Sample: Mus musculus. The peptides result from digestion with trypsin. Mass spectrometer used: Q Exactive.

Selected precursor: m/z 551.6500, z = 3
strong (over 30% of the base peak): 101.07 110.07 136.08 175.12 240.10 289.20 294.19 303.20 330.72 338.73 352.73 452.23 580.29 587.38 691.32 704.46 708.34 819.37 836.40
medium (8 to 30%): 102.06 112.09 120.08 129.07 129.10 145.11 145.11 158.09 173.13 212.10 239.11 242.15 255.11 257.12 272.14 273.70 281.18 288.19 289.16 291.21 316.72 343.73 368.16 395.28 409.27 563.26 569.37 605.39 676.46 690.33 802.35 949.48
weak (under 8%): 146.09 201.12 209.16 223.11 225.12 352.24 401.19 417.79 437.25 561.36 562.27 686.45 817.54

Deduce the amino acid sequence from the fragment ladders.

Precursor: m/z 551.6500; charge: 3+; neutral mass: 1651.928 Da.

y ladder (C-terminus first), start = water + proton (19.018):
y1 175.12: +156.10 = R
y2 289.16: +114.04 = N
y3 452.23: +163.07 = Y
y4 580.29: +128.06 = Q
y5 708.34: +128.05 = Q
y6 836.40: +128.06 = Q
y7 949.48: +113.08 = L/I
Going from the last y ion to the whole peptide (MH+): 703.46 = a stretch that the mass alone does not identify

Series: b; read from: N-terminus; start: a proton (1.007):
b? 605.39: +604.38 = a stretch that the mass alone does not identify
b? 704.46: +99.07 = V
b? 817.54: +113.08 = L/I

That gives [604.38]VLQQQYNR; these steps do not settle the rest. L is written for L/I.

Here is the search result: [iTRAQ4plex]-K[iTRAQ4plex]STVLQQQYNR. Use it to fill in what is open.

[iTRAQ4plex]-K[iTRAQ4plex]ST accounts for the 604.38 gap (calc. 604.379).
The peptide's calculated mass is 1651.925 Da.

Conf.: confident, 99%
Annotation: Q immonium = 101.07, R-NH3 immonium = 112.09, Y immonium = 136.08, cleaved tag = 145.11, y1-NH3 = 158.09, int(TV-CO) = 173.13, y1 = 175.12, int(TV) = 201.12, b1 2+ = 209.16, int(LQ) = 242.15, int(QQ) = 257.12, y2-NH3 = 272.14, y2 = 289.16, b3-H2O 2+ = 294.19, b3 2+ = 303.20, b4-H2O 2+ = 343.73, b4 2+ = 352.73, b5 2+ = 409.27, y3 = 452.23, y4-H2O = 562.27, y4-NH3 = 563.26, y4 = 580.29, b3-H2O = 587.38, b3 = 605.39, a4 = 676.46, b4-H2O = 686.45, y5-NH3 = 691.32, b4 = 704.46, y5 = 708.34, b5 = 817.54, y6-NH3 = 819.37, y6 = 836.40, y7 = 949.48